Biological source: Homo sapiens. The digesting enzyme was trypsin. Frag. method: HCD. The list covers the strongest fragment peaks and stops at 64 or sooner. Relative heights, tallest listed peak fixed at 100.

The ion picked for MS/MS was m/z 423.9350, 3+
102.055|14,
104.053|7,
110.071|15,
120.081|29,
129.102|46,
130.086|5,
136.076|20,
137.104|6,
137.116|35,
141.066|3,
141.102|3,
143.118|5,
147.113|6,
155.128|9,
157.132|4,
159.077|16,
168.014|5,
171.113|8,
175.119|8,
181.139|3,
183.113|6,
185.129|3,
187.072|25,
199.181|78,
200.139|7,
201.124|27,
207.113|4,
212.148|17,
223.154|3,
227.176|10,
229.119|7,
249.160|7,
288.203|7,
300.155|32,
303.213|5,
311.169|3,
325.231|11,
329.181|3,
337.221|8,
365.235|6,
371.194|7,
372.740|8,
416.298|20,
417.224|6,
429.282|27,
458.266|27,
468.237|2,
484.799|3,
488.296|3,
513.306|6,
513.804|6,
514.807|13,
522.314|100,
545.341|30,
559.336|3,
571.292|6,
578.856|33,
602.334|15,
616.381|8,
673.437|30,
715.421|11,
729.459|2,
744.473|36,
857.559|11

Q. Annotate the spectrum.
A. y1+ +K = 147.113 | y2+ +R = 303.213 | y3+ +I = 416.298 | y4+ +E = 545.341 | y5+ +K = 673.437 | y5++ = 337.221 | y6+ +A = 744.473 | y6++ = 372.740 | y7+ +L = 857.559 | y7++ = 429.282 | y9++ +GE = 522.314 | y10++ +I = 578.856 | b2+ +LI = 227.176 | y1-H2O+ = 129.102 | y1-NH3+ = 130.086 | y3-NH3++ = 200.139 | y8-H2O++ = 484.799 | y9-H2O++ = 513.306 | y9-NH3++ = 513.804 | a2+ = 199.181 | internal IG-CO = 143.118 | internal LA-CO = 157.132 | internal GE-CO = 159.077 | internal IG = 171.113 | internal LA = 185.129 | internal GE = 187.072 | internal IGE = 300.155 | internal AKE-H2O = 311.169 | internal AKE = 329.181 | internal GELA = 371.194 | imm(E) = 102.055

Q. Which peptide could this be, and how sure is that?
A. LIGELAKEIRK [99%]

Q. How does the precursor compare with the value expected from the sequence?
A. Computed m/z 423.9345, giving +1.2 ppm error.

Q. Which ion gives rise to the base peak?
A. The peak at m/z 522.314 is y9++: the last 9 residues (GELAKEIRK), charge 2+.